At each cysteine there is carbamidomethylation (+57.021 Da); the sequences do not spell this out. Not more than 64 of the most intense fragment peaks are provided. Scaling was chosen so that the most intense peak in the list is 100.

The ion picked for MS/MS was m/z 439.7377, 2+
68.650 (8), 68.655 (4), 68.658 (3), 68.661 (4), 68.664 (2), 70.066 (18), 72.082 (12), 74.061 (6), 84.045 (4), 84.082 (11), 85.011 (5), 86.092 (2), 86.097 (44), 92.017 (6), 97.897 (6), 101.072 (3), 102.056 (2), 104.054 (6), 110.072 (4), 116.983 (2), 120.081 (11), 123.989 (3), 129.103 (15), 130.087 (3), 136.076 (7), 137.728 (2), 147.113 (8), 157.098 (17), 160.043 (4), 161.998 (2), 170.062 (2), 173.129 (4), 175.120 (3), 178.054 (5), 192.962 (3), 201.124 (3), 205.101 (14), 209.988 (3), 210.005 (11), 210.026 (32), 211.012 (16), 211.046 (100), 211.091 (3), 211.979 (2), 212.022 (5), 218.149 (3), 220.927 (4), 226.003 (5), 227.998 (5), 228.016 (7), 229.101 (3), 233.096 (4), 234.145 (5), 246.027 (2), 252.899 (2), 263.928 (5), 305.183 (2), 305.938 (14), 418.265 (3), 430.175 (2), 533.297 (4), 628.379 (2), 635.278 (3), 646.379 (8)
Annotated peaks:
mz,ion
147.113,y1 +K
234.145,y2 +S
305.183,y3 +A
418.265,y4 +L
533.297,y5 +D
646.379,y6 +L
233.096,b2 +TM
129.103,y1-H2O
130.087,y1-NH3
201.124,y4-NH3 2+
74.061,a1
205.101,a2
84.082,imm. K-NH3
86.097,imm. L/I
104.054,imm. M
Likeliest peptide: TMLDLASK
Confidence in the match: confident, 99%
Other candidates: -
Monoisotopic mass: 877.4579 Da | Share of listed intensity explained: 27% | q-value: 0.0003

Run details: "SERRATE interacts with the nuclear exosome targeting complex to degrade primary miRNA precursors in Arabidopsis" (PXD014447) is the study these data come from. The specimen is from Arabidopsis thaliana. The digestion used trypsin. The mass spectrometer was Q Exactive.